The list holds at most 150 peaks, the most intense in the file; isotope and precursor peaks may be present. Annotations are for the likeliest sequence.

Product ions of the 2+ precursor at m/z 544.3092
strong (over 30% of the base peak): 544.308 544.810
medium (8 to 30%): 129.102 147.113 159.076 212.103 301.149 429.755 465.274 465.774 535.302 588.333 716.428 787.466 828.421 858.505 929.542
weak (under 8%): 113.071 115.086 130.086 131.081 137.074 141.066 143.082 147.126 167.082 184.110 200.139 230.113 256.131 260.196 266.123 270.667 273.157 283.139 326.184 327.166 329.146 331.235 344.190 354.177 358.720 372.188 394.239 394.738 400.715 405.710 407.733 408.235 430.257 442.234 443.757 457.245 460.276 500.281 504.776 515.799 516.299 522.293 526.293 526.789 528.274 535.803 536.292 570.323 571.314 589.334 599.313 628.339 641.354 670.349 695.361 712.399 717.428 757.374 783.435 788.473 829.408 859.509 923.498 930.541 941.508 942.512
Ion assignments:
- 115.086: internal-AA-CO
- 129.102: y1-H2O
- 130.086: y1-NH3
- 131.081: a2
- 141.066: b2-H2O
- 143.082: internal-AA
- 147.113: y1
- 159.076: b2
- 200.139: internal-AK
- 212.103: b3-H2O
- 230.113: b3
- 260.196: y2
- 273.157: a4
- 283.139: b4-H2O
- 301.149: b4
- 329.146: internal-QEA
- 331.235: y3
- 344.190: a5
- 354.177: b5-H2O
- 358.720: y6++
- 372.188: b5
- 394.239: y7++
- 394.738: y7++ isotope
- 405.710: b9-H2O++
- 429.755: y8++
- 430.257: y8++ isotope
- 460.276: y4
- 465.274: y9++
- 465.774: y9++ isotope
- 500.281: b6
- 515.799: y10++
- 516.299: y10++ isotope
- 535.302: parent-H2O++
- 535.803: parent-H2O++ isotope
- 544.308: parent++
- 544.810: parent++ isotope
- 570.323: y5-H2O
- 571.314: y5-NH3
- 588.333: y5
- 589.334: y5 isotope
- 628.339: b7
- 716.428: y6
- 717.428: y6 isotope
- 757.374: b8
- 787.466: y7
- 788.473: y7 isotope
- 828.421: b9
- 858.505: y8
- 859.509: y8 isotope
- 923.498: b10-H2O
- 929.542: y9
- 930.541: y9 isotope
- 941.508: b10
- 942.512: b10 isotope
Top hit: GTAAAKQEALK (confidence 0.99)
Calculated mass: 1086.6033 Da
Precursor mass error: +0.5 ppm
Bond coverage: 10 of 10
Protein match: Succinate--CoA ligase [ADP-forming] subunit alpha (sucD, B2UMH4)

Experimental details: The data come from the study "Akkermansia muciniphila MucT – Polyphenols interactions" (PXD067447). Material from Akkermansia muciniphila ATCC BAA-835 was analysed. Recorded for this sample: strain: MucT (ATCC BAA-835); material: cells; medium: basal medium; treatment: vehicle control; time: 12 h. Digestion enzyme: trypsin. The fragmentation method was HCD, and the measurements were made on Orbitrap Exploris 480.